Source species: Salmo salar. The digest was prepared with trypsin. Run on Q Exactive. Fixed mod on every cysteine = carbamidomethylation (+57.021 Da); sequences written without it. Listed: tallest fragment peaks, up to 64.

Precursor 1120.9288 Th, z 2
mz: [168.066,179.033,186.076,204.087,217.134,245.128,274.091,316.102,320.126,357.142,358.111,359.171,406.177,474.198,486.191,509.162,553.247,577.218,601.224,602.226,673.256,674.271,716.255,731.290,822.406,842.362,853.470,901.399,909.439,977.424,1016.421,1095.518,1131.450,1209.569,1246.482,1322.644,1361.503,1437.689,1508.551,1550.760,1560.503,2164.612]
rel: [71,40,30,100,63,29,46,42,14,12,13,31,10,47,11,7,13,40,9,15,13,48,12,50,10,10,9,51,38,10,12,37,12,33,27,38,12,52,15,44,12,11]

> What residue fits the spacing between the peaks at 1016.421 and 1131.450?
For a gap of 115.029, the match is aspartate (D), with residue mass 115.027.

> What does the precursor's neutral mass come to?
Multiplying (m/z − 1.00728) by 2 gives a neutral mass of 2239.843 Da.

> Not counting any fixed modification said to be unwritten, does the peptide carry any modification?
No, nothing to report.

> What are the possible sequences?
#1 GSDPFNDFDDDDGLGPHNFC (firm)

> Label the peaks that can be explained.
* 357.14 = b(4)
* 359.17 = int. PFN
* 474.20 = int. DPFN
* 486.19 = b(5)-H2O
* 577.22 = y(4)
* 601.22 = b(6)-NH3
* 674.27 = y(5)
* 716.26 = b(7)-NH3
* 731.29 = y(6)
* 901.40 = y(8)
* 1016.42 = y(9)
* 1131.45 = y(10)
* 1246.48 = y(11)
* 1361.50 = y(12)
* 1508.55 = y(13)

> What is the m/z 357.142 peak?
Assignment for m/z 357.142: b(4), i.e. the first 4 residues (GSDP), charge 1+.